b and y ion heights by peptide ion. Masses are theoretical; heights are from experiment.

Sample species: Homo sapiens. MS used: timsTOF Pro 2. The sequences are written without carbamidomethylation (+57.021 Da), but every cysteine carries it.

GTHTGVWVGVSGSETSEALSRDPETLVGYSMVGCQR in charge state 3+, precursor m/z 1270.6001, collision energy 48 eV
296.135	680	b3+
553.273	393	b6+
739.352	712	b7+
750.339	96	y6+
838.421	786	b8+
1000.434	680	y8+
1057.455	670	y9+
1107.525	999	b22++
1225.596	808	b13+
1271.096	287	b25++
1408.645	563	y26++

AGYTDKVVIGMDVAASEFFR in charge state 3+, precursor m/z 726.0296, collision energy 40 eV
292.129	46	b3+
322.187	30	y2+
378.687	57	y6++
393.177	115	b4+
417.721	6	b8++
469.256	119	y3+
474.263	7	b9++
502.774	71	b10++
508.204	149	b5+
568.294	38	b11++
598.298	124	y4+
625.808	138	b12++
636.299	137	b6+
671.827	72	y12++
675.342	54	b13++
685.330	168	y5+
710.861	43	b14++
735.367	96	b7+
746.379	43	b15++
756.367	52	y6+
827.405	999	y7+
834.436	304	b8+
892.456	13	y16++
926.473	150	y8+
947.520	152	b9+
1004.541	121	b10+
1024.511	98	y18++
1041.500	105	y9+
1053.022	59	y19++
1135.582	96	b11+
1172.541	38	y10+
1229.562	30	y11+
1250.609	80	b12+
1342.646	15	y12+
1349.677	34	b13+
1420.714	45	b14+

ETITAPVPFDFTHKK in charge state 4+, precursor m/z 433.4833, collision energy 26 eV
412.267	603	y3+
461.743	999	y7++
510.269	583	y8++
513.314	366	y4+
660.383	504	y5+
775.410	504	y6+
922.478	831	y7+
1019.531	603	y8+

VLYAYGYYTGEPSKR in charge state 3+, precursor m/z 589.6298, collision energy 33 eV
376.223	343	b3+
390.246	632	y3+
469.241	937	y8++
487.299	976	y4+
550.772	827	y9++
579.283	710	y10++
616.341	390	y5+
660.815	679	y11++
673.363	656	y6+
696.333	562	y12++
774.410	773	y7+
777.865	999	y13++
834.407	679	y14++
937.474	710	y8+
1100.537	297	y9+
1157.559	492	y10+
1320.622	289	y11+

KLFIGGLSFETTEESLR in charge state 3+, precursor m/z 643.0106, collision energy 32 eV
242.186	177	b2+
288.203	156	y2+
317.164	90	y5++
365.237	106	b7++
367.688	129	y6++
375.235	149	y3+
389.255	82	b3+
408.753	92	b8++
418.211	123	y7++
482.733	37	y8++
502.339	97	b4+
504.278	495	y4+
546.808	96	b10++
556.267	163	y9++
559.360	126	b5+
597.332	132	b11++
599.783	126	y10++
616.382	190	b6+
633.320	841	y5+
647.856	86	b12++
656.325	34	y11++
712.377	101	b13++
713.346	75	y13++
729.466	356	b7+
734.368	999	y6+
769.888	70	y14++
816.498	587	b8+
835.416	911	y7+
843.423	10	y15++
963.566	309	b9+
964.458	370	y8+
1092.609	159	b10+
1111.527	87	y9+
1193.656	47	b11+
1198.559	52	y10+
1294.704	9	b12+

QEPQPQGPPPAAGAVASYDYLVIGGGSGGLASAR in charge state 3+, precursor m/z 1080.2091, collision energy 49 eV
246.156	105	y2+
258.108	193	b2+
333.188	120	y3+
355.161	88	b3+
404.225	73	y4+
483.220	276	b4+
501.770	171	y12++
517.309	62	y5+
551.304	170	y13++
574.331	203	y6+
580.273	102	b5+
631.352	219	y7+
689.378	110	y15++
708.331	121	b6+
718.384	262	y8+
765.353	264	b7+
775.406	305	y9+
828.423	66	y17++
832.427	392	y10+
862.405	167	b8+
889.449	999	y11+
959.458	102	b9+
1002.533	437	y12+
1056.511	146	b10+
1056.540	52	y23++
1101.601	190	y13+
1127.548	61	b11+
1140.585	69	y25++
1189.111	91	y26++
1198.585	110	b12+
1214.685	72	y14+
1237.637	97	y27++
1255.607	61	b13+
1266.148	77	y28++
1326.644	142	b14+
1377.749	73	y15+
1378.704	87	y30++
1425.712	126	b15+
1492.775	50	y16+
1496.749	79	b16+
1583.781	105	b17+
1655.839	12	y17+

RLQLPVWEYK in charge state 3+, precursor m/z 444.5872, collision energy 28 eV
270.192	524	b2+
304.698	286	b5++
310.176	451	y2+
398.251	999	b3+
411.213	340	y6++
439.219	892	y3+
511.335	839	b4+
593.324	466	b9++
625.298	718	y4+
707.456	422	b6+
724.366	301	y5+
821.419	267	y6+
1022.578	539	b8+

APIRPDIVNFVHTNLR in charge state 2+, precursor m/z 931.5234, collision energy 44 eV
438.282	999	b4+
503.294	546	y4+
650.362	834	b6+
739.421	639	y6+
763.446	412	b7+
1212.685	690	y10+
1424.765	299	y12+

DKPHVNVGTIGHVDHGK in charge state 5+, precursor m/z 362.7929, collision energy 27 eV
244.129	140	b2+
341.193	552	y3+
375.188	692	y7++
456.220	901	y4+
478.241	538	b4+
555.289	824	y5+
577.309	580	b5+
691.352	692	b6+
692.347	126	y6+
749.369	999	y7+
862.453	615	y8+

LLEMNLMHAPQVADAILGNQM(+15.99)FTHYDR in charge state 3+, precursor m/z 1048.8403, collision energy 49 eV
290.146	508	y2+
356.218	930	b3+
453.209	706	y3+
487.258	594	b4+
557.243	422	y8++
590.268	879	y4+
614.264	637	y9++
642.775	792	y10++
691.316	577	y5+
714.385	396	b6+
724.873	896	b13++
755.859	301	y12++
782.387	999	b14++
817.905	879	b15++
838.384	491	y6+
845.426	422	b7+
959.500	284	b18++
1046.500	551	y18++
1053.522	413	b9+
1080.551	603	b20++
1082.018	930	y19++
1113.478	439	y8+
1216.068	439	y21++
1284.543	465	y10+
1346.656	293	b24++
1397.627	775	y11+
1428.188	388	b25++
1510.711	379	y12+

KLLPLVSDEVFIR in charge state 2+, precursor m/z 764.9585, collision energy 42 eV
355.270	999	b3+
534.340	305	y4+
565.407	892	b5+
663.382	507	y5+
664.476	491	b6+
751.508	427	b7+
778.409	534	y6+
865.441	507	y7+
866.535	48	b8+
964.510	299	y8+
995.577	294	b9+
1077.594	523	y9+
1094.646	320	b10+
1174.647	961	y10+
1241.714	427	b11+
1287.731	369	y11+
1400.815	294	y12+